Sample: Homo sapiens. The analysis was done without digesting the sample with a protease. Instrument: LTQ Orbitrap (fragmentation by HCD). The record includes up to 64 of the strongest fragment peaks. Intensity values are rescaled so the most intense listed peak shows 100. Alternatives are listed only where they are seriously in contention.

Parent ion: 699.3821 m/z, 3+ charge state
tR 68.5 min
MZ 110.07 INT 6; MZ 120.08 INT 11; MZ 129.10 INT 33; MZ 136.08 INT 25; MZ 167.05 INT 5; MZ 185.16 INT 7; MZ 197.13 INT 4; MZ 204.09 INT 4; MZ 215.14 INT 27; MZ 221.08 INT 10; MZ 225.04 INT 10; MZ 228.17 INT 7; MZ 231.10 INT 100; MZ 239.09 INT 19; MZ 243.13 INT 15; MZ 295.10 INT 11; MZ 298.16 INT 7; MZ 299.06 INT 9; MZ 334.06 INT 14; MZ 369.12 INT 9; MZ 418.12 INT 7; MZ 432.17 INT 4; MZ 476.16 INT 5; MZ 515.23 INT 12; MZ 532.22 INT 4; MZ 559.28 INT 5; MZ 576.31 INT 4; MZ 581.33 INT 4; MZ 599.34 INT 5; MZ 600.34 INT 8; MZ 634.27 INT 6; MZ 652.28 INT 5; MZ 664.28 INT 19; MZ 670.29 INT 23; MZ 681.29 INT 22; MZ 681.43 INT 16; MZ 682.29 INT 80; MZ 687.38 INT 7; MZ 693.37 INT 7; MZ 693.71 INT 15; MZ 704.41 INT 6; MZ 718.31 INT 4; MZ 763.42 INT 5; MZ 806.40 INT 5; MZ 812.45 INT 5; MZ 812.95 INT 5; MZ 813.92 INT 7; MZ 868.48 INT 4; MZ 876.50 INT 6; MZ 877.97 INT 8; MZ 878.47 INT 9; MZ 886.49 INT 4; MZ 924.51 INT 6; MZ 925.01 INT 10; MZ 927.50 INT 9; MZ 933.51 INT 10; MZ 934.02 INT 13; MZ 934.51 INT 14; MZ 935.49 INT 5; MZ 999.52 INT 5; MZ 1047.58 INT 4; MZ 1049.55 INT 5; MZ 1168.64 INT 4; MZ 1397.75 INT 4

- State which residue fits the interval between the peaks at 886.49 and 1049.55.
  That is a gap of 163.06, so it matches tyrosine (Y) (residue mass 163.06).

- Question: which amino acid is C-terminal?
  D = aspartate.

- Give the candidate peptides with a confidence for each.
    EIVKEVSTYIKKIGYNPD (99%)

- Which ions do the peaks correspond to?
  231.10,y2
806.40,y7
934.51,y8
1047.58,y9
813.92,y14^2+
877.97,y15^2+
927.50,y16^2+
243.13,b2
599.34,b5
886.49,b8
1049.55,b9
876.50,b15^2+
933.51,b16^2+
581.33,b5-H2O
868.48,b8-H2O
924.51,b16-H2O^2+
925.01,b16-NH3^2+
215.14,a2
693.37,parent-H2O^3+
693.71,parent-NH3^3+
136.08,Imm-Y
878.47,y15^2+ isotope
934.02,b16^2+ isotope

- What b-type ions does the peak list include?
  b2, b5, b8, b9, b15 and b16.

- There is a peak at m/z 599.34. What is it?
  The identity of the m/z 599.34 peak is b5: the first 5 residues (EIVKE), charge 1+.

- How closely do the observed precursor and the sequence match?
  Expected m/z 699.3807; deviation +2.1 ppm.